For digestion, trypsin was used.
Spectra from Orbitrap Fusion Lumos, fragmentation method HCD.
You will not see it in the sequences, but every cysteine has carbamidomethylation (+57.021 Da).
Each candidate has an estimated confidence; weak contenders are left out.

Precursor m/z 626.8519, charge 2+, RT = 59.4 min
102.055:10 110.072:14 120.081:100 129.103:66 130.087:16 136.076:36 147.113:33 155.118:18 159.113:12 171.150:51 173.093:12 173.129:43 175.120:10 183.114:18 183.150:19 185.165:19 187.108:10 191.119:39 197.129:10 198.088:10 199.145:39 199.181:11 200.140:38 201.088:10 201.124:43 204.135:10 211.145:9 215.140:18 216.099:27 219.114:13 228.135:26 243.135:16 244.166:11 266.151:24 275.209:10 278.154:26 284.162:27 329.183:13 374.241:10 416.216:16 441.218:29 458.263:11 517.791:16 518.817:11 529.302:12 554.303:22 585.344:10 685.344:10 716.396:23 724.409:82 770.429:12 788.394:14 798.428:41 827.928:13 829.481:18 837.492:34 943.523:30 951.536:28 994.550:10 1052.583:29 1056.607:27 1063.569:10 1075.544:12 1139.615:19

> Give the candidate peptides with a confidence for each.
LSTNLVALYMK
Estimated probability: 99%

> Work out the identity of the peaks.
y1-18 (129.10); y1-17 (130.09); imm. Y (136.08); y1 (147.11); a2 (173.13); b2-18 (183.11); b2 (201.12); y2 (278.15); b3-18 (284.16); internal TNL (329.18); b4 (416.22); y3 (441.22); y9-18^2+ (517.79); b5 (529.30); y4 (554.30); y6 (724.41); y7 (837.49); y8 (951.54); y9 (1052.58); y10 (1139.62)

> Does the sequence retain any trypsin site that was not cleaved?
The peptide contains none.

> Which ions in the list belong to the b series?
b2, b4 and b5.

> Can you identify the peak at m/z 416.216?
At m/z 416.216: b4, corresponding to the first 4 residues (LSTN), charge 1+.

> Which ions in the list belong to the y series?
y1, y2, y3, y4, y6, y7, y8, y9 and y10.